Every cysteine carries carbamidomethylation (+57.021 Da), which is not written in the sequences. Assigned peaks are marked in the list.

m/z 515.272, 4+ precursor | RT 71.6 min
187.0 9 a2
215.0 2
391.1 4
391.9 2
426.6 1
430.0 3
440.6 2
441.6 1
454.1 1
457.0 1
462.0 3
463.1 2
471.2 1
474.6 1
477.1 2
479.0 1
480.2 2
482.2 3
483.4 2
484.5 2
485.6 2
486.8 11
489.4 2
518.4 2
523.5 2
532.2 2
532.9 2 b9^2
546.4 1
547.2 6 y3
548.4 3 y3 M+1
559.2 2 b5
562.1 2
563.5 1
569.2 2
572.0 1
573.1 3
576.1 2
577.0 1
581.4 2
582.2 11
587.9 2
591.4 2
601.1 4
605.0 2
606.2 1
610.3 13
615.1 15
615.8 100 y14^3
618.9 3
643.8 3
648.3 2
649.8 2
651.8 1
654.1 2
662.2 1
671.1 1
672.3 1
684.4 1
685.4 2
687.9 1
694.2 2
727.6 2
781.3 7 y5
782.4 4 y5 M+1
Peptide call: DVTSRITYKNVPHWWR (prob. 99%)
Taxon: Schizosaccharomyces pombe | Precursor neutral mass: 2057.059 Da | Order not shown by the fragments: D1-V2, T3-R5, I6-K9, N10-V11, P12-H13, W14-R16

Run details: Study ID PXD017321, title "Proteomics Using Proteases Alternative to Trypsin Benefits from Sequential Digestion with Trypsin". Origin (species): Schizosaccharomyces pombe OY26. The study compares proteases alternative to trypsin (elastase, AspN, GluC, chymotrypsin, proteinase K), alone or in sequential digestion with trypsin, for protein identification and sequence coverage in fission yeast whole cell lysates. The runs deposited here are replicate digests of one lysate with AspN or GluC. The sample: strain: oy26; material: whole cell lysate; extract: in-gel digest with AspN. Proteolysis was carried out with Asp-N. Run on LTQ Orbitrap Elite, fragmented with CID. Fragment m/z values are accurate only to about 0.5.